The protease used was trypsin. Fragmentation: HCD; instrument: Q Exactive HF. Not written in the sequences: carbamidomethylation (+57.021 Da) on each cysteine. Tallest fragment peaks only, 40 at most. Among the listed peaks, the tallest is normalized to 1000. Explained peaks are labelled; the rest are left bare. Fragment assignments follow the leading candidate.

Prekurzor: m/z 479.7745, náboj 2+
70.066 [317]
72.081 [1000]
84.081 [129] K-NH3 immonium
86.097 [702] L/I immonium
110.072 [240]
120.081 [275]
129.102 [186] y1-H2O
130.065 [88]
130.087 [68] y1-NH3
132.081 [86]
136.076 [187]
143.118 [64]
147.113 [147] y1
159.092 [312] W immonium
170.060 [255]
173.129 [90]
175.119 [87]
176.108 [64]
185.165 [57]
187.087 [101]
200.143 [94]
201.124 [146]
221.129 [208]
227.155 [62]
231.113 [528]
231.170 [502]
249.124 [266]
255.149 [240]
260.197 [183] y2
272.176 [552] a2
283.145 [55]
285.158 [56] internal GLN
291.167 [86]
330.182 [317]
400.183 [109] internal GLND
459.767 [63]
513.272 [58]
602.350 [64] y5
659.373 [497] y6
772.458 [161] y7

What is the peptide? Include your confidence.
WIGLNDLK (prob. 0.95)

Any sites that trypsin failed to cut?
No missed cleavages.

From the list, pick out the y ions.
y1, y2, y5, y6 and y7.

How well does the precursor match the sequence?
Computed m/z 479.7715, giving +6.3 ppm error.